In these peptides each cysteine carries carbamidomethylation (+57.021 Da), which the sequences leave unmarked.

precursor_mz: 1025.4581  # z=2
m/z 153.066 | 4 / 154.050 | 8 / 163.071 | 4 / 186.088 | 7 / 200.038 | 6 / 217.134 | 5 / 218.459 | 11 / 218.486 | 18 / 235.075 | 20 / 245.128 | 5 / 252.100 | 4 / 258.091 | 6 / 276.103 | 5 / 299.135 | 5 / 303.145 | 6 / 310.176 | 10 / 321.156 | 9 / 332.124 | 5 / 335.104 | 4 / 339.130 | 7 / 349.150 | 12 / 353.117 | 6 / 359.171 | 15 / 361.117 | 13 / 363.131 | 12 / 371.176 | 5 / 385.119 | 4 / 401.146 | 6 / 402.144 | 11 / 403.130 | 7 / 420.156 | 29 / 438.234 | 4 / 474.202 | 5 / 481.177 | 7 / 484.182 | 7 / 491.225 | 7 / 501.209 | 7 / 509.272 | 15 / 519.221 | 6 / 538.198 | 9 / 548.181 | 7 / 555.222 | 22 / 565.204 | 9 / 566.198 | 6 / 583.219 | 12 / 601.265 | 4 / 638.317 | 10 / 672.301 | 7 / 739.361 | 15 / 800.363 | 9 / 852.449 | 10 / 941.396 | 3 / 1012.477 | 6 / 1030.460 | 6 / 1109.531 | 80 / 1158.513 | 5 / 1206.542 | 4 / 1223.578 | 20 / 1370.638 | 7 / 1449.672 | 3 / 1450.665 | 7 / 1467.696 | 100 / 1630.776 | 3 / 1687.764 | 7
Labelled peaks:
310.18  y2
438.23  y3
509.27  y4
638.32  y5
739.36  y6
852.45  y7
1012.48  y8
1109.53  y9
1223.58  y10
1370.64  y11
1467.70  y12
1630.78  y13
1687.76  y14
235.08  b2
363.13  b3
420.16  b4
583.22  b5
1206.54  y10-NH3
1449.67  y12-H2O
1450.67  y12-NH3
299.14  b3-CH4SO
402.14  b4-H2O
403.13  b4-NH3
519.22  b5-CH4SO
565.20  b5-H2O
566.20  b5-NH3
555.22  a5
186.09  int QG
217.13  int PF-CO
245.13  int PF
258.09  int PC
276.10  int M[Oxidation]Q
349.15  int QGY
359.17  int PFN
371.18  int PCL
601.27  int PCLTE
672.30  int PCLTEA
Matches:
  SM[Oxidation]QGYPFNPCLTEAQYK (99%)
Modified residues: oxidation on M2
Precursor error: +2.2 ppm
Explained intensity: 73%
Cleavages seen: 14 of 16
Protein: Arginine kinase 1 (Argk1, P48610)
Protein positions: 130-146
Taxon: Drosophila melanogaster
Neutral mass: 2048.902 Da
Order not shown by the fragments: S1-M2, Y16-K17

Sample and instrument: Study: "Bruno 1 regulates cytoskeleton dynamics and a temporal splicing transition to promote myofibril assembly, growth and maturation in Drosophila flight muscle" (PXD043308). Sample source (organism): Drosophila melanogaster. The sample: material: flight muscle. Cleaved with trypsin. The fragmentation method was HCD, and the measurements were made on Q Exactive HF.